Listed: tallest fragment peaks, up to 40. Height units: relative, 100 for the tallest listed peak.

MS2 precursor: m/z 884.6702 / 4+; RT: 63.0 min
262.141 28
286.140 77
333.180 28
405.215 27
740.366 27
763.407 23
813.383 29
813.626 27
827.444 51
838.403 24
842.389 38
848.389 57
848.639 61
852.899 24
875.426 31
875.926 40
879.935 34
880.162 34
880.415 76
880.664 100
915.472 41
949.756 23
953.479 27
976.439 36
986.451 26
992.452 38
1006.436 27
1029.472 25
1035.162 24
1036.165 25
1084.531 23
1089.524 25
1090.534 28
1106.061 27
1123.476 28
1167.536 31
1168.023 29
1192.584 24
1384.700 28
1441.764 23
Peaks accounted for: 262.14 is y2 | 333.18 is y3 | 740.37 is y6 | 953.48 is y8 | 1090.53 is y9 | 1006.44 is y16++ | 1167.54 is y19++ | 992.45 is y25+++ | 1035.16 is y26+++ | 813.38 is y27++++ | 286.14 is b3 | 976.44 is b9 | 1089.52 is b10 | 880.16 is prec-H2O++++ | 880.42 is prec-NH3++++ | 405.22 is int. FKE | 813.63 is y27++++ 13C | 880.66 is prec-NH3++++ 13C
Peptide matches:
  GIDFKEDGNILGHKLEYNYNSHNVYIMADK and a potassium ion in place of a proton (+37.956 Da), position not fixed by the fragments | 0.40
Precursor neutral mass: 3534.652 Da

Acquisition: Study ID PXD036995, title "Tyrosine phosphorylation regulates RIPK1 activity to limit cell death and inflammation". Source species: Homo sapiens. Recorded for this sample: strain: HEK293T; material: cells; genotype: overexpression of Flag-tagged human RIPK1; treatment: anti-Flag pull-down of Flag-RIPK1; extract: anti-Flag immunoprecipitate, in-gel tryptic digest. Protease for the digest: trypsin. Peptides were fragmented with HCD and the spectra were recorded on Orbitrap Fusion.